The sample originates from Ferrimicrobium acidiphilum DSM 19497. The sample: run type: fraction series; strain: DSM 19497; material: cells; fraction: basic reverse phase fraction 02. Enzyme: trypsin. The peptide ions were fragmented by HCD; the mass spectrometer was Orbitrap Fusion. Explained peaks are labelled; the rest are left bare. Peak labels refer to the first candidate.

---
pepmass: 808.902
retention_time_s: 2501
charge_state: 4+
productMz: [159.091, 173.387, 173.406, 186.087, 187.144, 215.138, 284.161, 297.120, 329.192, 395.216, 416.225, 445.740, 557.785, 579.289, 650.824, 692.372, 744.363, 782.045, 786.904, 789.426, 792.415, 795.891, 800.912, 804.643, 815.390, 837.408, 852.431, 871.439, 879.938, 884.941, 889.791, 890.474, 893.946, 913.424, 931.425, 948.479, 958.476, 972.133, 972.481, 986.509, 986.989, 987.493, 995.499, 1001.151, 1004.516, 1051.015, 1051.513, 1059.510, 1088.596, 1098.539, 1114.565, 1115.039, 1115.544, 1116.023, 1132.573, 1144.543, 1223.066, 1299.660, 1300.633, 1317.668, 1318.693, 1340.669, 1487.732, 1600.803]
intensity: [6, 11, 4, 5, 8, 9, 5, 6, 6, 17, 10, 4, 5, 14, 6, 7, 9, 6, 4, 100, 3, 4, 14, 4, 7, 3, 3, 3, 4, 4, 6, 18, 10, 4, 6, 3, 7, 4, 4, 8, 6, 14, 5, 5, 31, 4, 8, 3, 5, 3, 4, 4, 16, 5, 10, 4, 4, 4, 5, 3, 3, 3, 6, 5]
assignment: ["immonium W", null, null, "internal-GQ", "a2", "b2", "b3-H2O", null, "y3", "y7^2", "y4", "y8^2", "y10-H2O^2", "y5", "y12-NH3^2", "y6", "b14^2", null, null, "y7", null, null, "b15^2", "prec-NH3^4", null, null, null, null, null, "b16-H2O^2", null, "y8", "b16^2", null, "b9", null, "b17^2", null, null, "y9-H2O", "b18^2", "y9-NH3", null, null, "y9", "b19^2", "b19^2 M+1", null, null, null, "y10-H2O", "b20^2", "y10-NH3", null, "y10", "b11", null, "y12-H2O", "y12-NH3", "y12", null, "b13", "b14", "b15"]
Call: LTSSC[Carbamidomethyl]GPEVGRPVFLWEGQQNTPLYSGPR
Est. probability: 99%
Lower-ranked matches: n/a
Protein: Glycosyltransferase RgtA/B/C/D-like domain-containing protein (FEAC_29130, A0A0D8FQC8) | Position in protein: 678-706 | Taxon: Ferrimicrobium acidiphilum | Order taken from the database: L1-T2, S3-V9, G10-R11, P12-V13, G27-R29